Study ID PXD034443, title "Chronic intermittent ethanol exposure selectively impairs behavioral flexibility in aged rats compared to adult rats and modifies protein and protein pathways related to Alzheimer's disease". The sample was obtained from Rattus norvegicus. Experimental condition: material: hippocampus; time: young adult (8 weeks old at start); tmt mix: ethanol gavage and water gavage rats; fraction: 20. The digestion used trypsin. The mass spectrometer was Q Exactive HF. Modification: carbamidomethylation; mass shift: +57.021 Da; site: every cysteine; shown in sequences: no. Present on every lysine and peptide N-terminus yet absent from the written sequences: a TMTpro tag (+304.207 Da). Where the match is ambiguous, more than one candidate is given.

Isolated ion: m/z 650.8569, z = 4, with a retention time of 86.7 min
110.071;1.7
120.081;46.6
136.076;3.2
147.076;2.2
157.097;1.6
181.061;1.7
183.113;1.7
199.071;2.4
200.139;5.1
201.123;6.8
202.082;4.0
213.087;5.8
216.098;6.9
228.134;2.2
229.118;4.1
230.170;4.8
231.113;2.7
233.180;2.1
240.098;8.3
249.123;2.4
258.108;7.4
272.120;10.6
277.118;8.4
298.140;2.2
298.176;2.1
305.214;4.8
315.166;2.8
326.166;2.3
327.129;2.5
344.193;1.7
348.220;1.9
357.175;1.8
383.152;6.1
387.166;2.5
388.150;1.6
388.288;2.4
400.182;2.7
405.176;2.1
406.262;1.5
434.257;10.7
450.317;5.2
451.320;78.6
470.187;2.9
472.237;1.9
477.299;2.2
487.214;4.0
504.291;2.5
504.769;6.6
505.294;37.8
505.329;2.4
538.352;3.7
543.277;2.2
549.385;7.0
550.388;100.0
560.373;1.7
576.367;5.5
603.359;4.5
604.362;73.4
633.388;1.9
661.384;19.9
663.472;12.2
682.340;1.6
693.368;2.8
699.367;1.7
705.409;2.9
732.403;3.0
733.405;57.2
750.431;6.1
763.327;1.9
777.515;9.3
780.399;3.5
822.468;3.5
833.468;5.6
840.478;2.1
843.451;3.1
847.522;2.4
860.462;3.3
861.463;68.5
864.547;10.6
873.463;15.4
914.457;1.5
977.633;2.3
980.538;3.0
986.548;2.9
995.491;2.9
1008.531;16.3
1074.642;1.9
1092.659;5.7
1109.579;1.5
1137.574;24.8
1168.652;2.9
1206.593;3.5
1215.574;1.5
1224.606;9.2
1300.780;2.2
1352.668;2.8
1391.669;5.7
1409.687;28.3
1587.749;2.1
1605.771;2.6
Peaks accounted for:
mz,ion
120.081,Imm-F
157.097,int(GV)
183.113,int(LS-H2O)
200.139,int(NI-CO)
201.123,int(LS)
202.082,int(SN)
216.098,int(SQ)
228.134,int(NI)
229.118,int(VE)
240.098,int(EQ-H2O)
249.123,int(FE-CO)
258.108,int(EQ)
277.118,int(FE)
305.214,whole tag
315.166,int(LSN)
357.175,int(VEQ)
387.166,int(EQF-H2O)
400.182,int(QGVD)
405.176,int(EQF)
406.262,a1+
434.257,b1+
451.320,y1+
477.299,a2+
505.294,b2+
550.388,y2+
576.367,a3+
604.362,b3+
663.472,y3+
705.409,a4+
733.405,b4+
777.515,y4+
833.468,a5+
843.451,b5-H2O+
847.522,y5-NH3+
861.463,b5+
864.547,y5+
977.633,y6+
980.538,a6+
1008.531,b6+
1074.642,y7-H2O+
1092.659,y7+
1109.579,a7+
1137.574,b7+
1206.593,b8-H2O+
1224.606,b8+
1352.668,b9+
1391.669,b10-H2O+
1409.687,b10+
1605.771,b12-H2O+
Top hit: EAVEQFESQGVDLSNIVK, confident
Modified residues: only the fixed ones; Elemental formula: C102[13C]14H188N24[15N]4O38; Backbone bonds with an ion: 17 of 17; Neutral mass: 2599.398 Da; Residues whose order the peaks leave open: none